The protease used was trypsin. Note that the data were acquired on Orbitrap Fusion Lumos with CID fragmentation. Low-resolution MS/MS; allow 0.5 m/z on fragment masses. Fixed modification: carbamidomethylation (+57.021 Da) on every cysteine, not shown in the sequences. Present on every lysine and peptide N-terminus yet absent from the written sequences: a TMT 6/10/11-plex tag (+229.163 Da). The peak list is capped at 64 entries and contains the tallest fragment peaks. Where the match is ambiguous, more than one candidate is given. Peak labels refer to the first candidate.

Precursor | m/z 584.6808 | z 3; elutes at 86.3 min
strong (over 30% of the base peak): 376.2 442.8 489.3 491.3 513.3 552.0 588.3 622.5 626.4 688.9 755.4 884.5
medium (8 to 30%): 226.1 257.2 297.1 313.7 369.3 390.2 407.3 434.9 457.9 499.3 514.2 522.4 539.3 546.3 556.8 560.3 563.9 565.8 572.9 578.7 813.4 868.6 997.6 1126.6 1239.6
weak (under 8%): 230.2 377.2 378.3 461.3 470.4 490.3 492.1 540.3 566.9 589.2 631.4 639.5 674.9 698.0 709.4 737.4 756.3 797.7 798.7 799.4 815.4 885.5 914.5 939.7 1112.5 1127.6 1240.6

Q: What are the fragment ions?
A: 376.2 y1; 513.3 y2; 257.2 y2^2+; 626.4 y3; 313.7 y3^2+; 755.4 y4; 378.3 y4^2+; 868.6 y5; 434.9 y5^2+; 939.7 y6; 470.4 y6^2+; 390.2 b1; 489.3 b2; 588.3 b3; 813.4 b5; 407.3 b5^2+; 884.5 b6; 442.8 b6^2+; 997.6 b7; 499.3 b7^2+; 1126.6 b8; 563.9 b8^2+; 1239.6 b9; 688.9 b10^2+; 737.4 y4-H2O; 560.3 a3; 578.7 precursor-H2O^3+; 377.2 y1 13C; 514.2 y2 13C; 589.2 b3 13C; 756.3 y4 13C; 885.5 b6 13C; 1127.6 b8 13C; 1240.6 b9 13C

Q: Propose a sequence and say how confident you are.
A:
- CVVPQAIELHK	99%

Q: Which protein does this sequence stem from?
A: Secretion-regulating guanine nucleotide exchange factor (SERGEF, Q9UGK8), residues 142 to 152.